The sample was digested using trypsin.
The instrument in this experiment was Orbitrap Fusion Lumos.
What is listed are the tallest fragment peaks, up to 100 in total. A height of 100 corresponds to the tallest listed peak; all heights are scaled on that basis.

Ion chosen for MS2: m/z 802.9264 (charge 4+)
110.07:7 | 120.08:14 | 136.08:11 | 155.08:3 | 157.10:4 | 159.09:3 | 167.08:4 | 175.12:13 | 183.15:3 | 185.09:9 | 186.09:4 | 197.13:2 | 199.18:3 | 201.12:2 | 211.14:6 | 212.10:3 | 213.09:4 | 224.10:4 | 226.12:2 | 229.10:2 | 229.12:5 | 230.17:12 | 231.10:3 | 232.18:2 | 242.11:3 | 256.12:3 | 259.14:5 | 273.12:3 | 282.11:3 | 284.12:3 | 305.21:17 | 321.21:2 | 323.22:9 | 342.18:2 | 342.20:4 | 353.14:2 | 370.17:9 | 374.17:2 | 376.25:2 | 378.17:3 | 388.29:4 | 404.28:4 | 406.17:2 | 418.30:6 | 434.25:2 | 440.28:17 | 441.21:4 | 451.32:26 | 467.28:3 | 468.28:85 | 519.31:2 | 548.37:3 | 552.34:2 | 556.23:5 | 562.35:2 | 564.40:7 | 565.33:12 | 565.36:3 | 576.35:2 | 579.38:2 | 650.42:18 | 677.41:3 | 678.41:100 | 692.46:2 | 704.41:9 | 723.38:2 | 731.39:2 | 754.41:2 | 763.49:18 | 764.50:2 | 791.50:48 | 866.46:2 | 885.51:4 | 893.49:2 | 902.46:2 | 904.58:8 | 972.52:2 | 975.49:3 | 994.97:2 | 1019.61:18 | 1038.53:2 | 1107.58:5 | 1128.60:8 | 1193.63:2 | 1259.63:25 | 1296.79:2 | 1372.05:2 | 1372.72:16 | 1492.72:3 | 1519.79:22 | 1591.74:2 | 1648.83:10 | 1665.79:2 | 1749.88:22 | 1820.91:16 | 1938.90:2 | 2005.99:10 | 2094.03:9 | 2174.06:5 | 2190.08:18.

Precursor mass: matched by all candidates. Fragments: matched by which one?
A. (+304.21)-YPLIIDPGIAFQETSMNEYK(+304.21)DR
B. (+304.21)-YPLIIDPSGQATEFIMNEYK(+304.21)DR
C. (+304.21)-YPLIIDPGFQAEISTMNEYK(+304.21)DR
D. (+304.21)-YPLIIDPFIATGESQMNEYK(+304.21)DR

Final answer: B, (+304.21)-YPLIIDPSGQATEFIMNEYK(+304.21)DR. The matched b and y ions number 11 for A, 17 for B, 11 for C and 11 for D.

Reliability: near certain, 99%
Peak identities: b3 678.41; b1 468.28; b4 791.50; y7 1259.63; y11 1749.88; y9 1519.79; b6 1019.61; y16 2190.08; a3 650.42; a1 440.28; tag ion 305.21; y8 1372.72; y12 1820.91; immonium F 120.08; y1 175.12; b2 565.33; immonium Y 136.08; y10 1648.83; y14 2005.99; internal PS 185.09; internal PSGQ 370.17; y6 1128.60; b5 904.58; internal PL 211.14; internal ID 229.12; internal DP 213.09; internal IID 342.20; internal PS-CO 157.10; internal PS-H2O 167.08; internal GQ 186.09; internal PSGQA 441.21; y4 885.51; internal PSG-H2O 224.10; internal PSG 242.11; internal PL-CO 183.15; y2-NH3 273.12; internal TE 231.10; internal TEF 378.17; internal ID-CO 201.12; internal PLIID 552.34; y4-H2O(2+) 434.25